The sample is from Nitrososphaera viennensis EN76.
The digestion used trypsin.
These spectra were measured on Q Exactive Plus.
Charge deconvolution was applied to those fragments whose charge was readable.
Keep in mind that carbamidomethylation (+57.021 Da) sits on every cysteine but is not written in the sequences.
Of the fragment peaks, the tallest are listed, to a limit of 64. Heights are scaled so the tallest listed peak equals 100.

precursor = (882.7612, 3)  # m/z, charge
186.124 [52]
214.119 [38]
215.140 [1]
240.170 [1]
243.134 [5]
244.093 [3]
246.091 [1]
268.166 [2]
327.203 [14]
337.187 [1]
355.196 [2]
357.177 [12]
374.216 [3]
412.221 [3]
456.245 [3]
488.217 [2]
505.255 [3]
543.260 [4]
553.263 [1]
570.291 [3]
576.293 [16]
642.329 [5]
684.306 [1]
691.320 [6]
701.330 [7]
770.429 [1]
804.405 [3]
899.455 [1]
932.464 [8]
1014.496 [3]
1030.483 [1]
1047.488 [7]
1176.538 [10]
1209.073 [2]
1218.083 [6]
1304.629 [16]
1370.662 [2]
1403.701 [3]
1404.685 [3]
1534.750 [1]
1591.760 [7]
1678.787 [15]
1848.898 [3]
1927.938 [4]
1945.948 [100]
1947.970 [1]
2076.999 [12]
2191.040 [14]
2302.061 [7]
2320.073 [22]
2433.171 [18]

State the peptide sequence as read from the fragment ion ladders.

The precursor ion at m/z 882.7612 carries charge 3+, so its neutral mass is 2645.262 Da.

y ions: C-terminus first, starting mass water plus a proton (19.018):
y 374.216: +355.198 = a gap (residues unknown)
y 505.255: +131.039 = M
y 576.293: +71.038 = A
y 691.320: +115.027 = D
y 804.405: +113.085 = L/I
y 932.464: +128.059 = Q
y 1047.488: +115.024 = D
y 1176.538: +129.050 = E
y 1304.629: +128.091 = K
y 1403.701: +99.072 = V
y 1534.750: +131.049 = M
y 1591.760: +57.010 = G
y 1678.787: +87.027 = S
y 1848.898: +170.111 = tentatively A + V, or G + L/I, order unknown
y 1945.948: +97.050 = P
y 2076.999: +131.051 = M
y 2191.040: +114.041 = N
y 2320.073: +129.033 = E
y 2433.171: +113.098 = L/I
Intact peptide (MH+) less the final y ion: 213.10 = tentatively N + V, order unknown

b series, N-terminal end first, starting from the mass of a proton (1.007):
b2 214.119: +213.112 = tentatively G + R, or N + V, order unknown
b3 327.203: +113.084 = L/I
b4 456.245: +129.042 = E
b5 570.291: +114.046 = N
b6 701.330: +131.039 = M

From these steps alone: {213.112}LENMP{170.111}SGMVKEDQLDAM{355.198}. Each L may be isoleucine.

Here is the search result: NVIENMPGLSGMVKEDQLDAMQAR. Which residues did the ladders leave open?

Gap 213.112 -> NV (213.111)
Gap 170.111 -> GL (170.106)
Gap 355.198 -> QAR (355.197)
Calculated mass 2645.261 Da; observed 2645.262 Da.

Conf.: almost certain, 99%
Marked peaks: {"a2+": 186.12, "b2+": 214.12, "IE-CO internal": 215.14, "IE internal": 243.13, "EN internal": 244.09, "NM internal": 246.09, "PGL internal": 268.17, "b3+": 327.20, "PGLS internal": 355.20, "IEN internal": 357.18, "y3+": 374.22, "PGLSG internal": 412.22, "b4+": 456.25, "IENM internal": 488.22, "y4+": 505.26, "PGLSGM internal": 543.26, "b5-NH3+": 553.26, "b5+": 570.29, "y5+": 576.29, "b6-NH3+": 684.31, "y6+": 691.32, "b6+": 701.33, "y7+": 804.41, "y8+": 932.46, "y9+": 1047.49, "y10+": 1176.54, "y11+": 1304.63, "y12+": 1403.70, "y13+": 1534.75, "y14+": 1591.76, "y15+": 1678.79, "y17+": 1848.90, "y18-H2O+": 1927.94, "y18+": 1945.95, "y19+": 2077.00, "y20+": 2191.04, "y21-H2O+": 2302.06, "y21+": 2320.07, "y22+": 2433.17}